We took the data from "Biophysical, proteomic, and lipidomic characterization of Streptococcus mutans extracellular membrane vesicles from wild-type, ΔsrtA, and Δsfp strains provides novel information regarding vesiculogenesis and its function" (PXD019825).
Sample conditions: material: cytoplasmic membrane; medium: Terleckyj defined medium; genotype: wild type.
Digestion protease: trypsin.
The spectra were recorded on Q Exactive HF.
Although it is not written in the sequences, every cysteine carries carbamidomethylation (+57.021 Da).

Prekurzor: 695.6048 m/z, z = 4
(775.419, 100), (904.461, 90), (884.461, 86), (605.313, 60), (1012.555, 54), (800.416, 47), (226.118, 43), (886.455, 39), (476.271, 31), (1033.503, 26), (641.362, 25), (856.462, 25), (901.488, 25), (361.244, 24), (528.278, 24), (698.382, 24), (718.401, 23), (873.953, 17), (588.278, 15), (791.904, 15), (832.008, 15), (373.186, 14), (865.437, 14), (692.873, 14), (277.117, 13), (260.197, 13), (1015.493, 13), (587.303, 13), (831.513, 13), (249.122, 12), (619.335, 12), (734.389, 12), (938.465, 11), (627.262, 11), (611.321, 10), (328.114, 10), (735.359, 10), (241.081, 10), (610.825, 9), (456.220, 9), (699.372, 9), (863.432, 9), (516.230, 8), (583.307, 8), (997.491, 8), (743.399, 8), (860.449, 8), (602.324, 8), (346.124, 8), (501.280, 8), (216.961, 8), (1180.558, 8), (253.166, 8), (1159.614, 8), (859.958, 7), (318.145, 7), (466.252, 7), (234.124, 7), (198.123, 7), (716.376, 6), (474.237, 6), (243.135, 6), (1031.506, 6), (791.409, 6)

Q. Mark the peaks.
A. 260.197 [y2 +IK]; 361.244 [y3 +T]; 476.271 [y4 +D]; 605.313 [y5 +E]; 718.401 [y6 +L]; 775.419 [y7 +G]; 904.461 [y8 +E]; 1033.503 [y9 +E]; 528.278 [b4]; 641.362 [b5 +L]; 698.382 [b6 +G]; 884.461 [b7 +W]; 1012.555 [b8 +K]; 619.335 [b10++ +PQ]; 692.873 [b11++ +F]; 743.399 [b12++ +T]; 800.416 [b13++ +N]; 873.953 [b14++ +F]; 938.465 [b15++ +E]; 1031.506 [b17++ +EG]; 587.303 [y5-H2O]; 886.455 [y8-H2O]; 1015.493 [y9-H2O]; 253.166 [b2-NH3]; 610.825 [b10-NH3++]; 734.389 [b12-H2O++]; 791.409 [b13-H2O++]; 791.904 [b13-NH3++]; 865.437 [b14-NH3++]; 856.462 [a7]; 198.123 [int PQ-CO]; 226.118 [int PQ]; 243.135 [int EL]; 249.122 [int FT]; 277.117 [int FE]; 328.114 [int EDT-H2O]; 346.124 [int EDT]; 373.186 [int PQF]; 474.237 [int PQFT]; 501.280 [int KPQF]; 588.278 [int PQFTN]; 611.321 [b10-NH3++ isotope]

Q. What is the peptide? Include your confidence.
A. LREELGWKPQFTNFEEGLEDTIK
Confidence: firm, 99%